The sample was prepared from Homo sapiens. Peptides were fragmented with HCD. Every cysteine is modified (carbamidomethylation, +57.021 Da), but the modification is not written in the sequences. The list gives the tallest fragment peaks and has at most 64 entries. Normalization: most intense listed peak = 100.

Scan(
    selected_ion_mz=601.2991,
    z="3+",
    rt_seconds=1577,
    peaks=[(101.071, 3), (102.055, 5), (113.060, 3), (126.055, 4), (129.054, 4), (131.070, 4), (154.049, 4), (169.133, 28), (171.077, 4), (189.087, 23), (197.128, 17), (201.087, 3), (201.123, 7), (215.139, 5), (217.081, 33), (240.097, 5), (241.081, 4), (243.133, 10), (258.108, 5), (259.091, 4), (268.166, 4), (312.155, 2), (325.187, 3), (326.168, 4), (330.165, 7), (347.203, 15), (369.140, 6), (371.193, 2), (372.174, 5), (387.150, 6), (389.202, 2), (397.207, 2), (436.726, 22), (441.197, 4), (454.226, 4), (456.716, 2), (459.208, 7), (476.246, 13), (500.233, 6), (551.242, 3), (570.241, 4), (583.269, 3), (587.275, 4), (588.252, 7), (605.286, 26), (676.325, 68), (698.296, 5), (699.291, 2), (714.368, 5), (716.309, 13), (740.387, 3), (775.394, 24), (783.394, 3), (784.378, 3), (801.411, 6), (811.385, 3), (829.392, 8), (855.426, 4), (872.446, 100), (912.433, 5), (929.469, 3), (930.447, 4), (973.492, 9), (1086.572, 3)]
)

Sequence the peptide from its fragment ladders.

Precursor m/z 601.2991, charge 3+, neutral mass 1800.875 Da.

Start at 19.018 (water plus a proton) and follow the y series from the C-terminus:
y ion 347.203: +328.185 = a gap that this step does not resolve
y ion 476.246: +129.043 = E
y ion 605.286: +129.040 = E
y ion 676.325: +71.039 = A
y ion 775.394: +99.069 = V
y ion 872.446: +97.052 = P
y ion 973.492: +101.046 = T
y ion 1086.572: +113.080 = L/I
Remaining mass between the last y ion and MH+: 715.31 = a gap that this step does not resolve

b-ion ladder, read starting at the N-terminus, from a single proton (1.007):
b2 217.081: +216.074 = a gap consistent with D + T, or E + S
b3 330.165: +113.084 = L/I
b4 459.208: +129.043 = E
b5 588.252: +129.044 = E
b6 716.309: +128.057 = Q
b7 829.392: +113.083 = L/I
b8 930.447: +101.055 = T

What the steps support is [216.074]LEEQLTPVAEE[328.185]; they leave the rest open. Any L could be I.

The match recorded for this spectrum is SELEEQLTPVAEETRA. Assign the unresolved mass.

216.074 = SE (calculated 216.075)
328.185 = TRA (calculated 328.186)
The whole peptide comes to 1800.874 Da, against 1800.875 measured.

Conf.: 0.99
What each peak is: 101.071 is immonium Q, 102.055 is immonium E, 169.133 is int PV-CO, 189.087 is a2, 197.128 is int PV, 201.087 is int AE, 215.139 is int LT, 217.081 is b2, 240.097 is int EQ-H2O, 241.081 is int EE-H2O, 243.133 is int EL, 258.108 is int EQ, 259.091 is int EE, 268.166 is int PVA, 312.155 is b3-H2O, 330.165 is b3, 347.203 is y3, 369.140 is int EEQ-H2O, 371.193 is int EQL, 372.174 is int ELE, 387.150 is int EEQ, 397.207 is int PVAE, 436.726 is y8²⁺, 441.197 is b4-H2O, 459.208 is b4, 476.246 is y4, 500.233 is int LEEQ, 570.241 is b5-H2O, 587.275 is y5-H2O, 588.252 is b5, 605.286 is y5, 676.325 is y6, 698.296 is b6-H2O, 716.309 is b6, 775.394 is y7, 811.385 is b7-H2O, 829.392 is b7, 855.426 is y8-NH3, 872.446 is y8, 912.433 is b8-H2O, 930.447 is b8, 973.492 is y9, 1086.572 is y10